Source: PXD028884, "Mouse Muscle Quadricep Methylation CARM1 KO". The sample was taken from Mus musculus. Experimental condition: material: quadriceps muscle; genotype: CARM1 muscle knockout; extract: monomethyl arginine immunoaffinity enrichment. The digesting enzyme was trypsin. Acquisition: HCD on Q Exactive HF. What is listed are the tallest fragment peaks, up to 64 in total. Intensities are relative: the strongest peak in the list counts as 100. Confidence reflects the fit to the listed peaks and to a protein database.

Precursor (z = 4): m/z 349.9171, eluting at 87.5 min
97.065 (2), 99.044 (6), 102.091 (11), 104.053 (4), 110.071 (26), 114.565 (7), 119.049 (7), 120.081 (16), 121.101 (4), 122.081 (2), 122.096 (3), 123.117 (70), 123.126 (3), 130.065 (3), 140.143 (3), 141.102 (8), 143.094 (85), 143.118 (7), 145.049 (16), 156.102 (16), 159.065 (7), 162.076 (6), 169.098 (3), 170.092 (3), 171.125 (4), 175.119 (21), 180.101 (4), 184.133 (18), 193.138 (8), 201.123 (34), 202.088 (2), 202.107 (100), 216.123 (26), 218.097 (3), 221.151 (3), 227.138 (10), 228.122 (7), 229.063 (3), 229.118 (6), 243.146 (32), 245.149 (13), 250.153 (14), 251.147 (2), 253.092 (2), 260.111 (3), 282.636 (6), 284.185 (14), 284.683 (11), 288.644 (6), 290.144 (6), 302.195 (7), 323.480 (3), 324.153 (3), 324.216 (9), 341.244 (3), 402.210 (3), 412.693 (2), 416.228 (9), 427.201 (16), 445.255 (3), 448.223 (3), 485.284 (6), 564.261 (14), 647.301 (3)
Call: DIVNMLM(ox)HHDR
Assignment confidence: strong
Competing matches: DIVNM(ox)LMHHDR (very weak)
PTMs: oxidation on M7
Theoretical neutral mass: 1395.6387 Da
Error: +0.4 ppm
Intensity explained: 18%
Observed mass: 1395.639 Da
Order taken from the database: D1-I2, V3-M5, L6-M7
Assigned peaks under the best match: y1 = 175.119 | y2 = 290.144 | y3 = 427.201 | y4 = 564.261 | y4(2+) = 282.636 | y6(2+) = 412.693 | b2 = 229.118 | y5-CH4SO = 647.301 | a2 = 201.123 | immonium M = 104.053 | immonium H = 110.071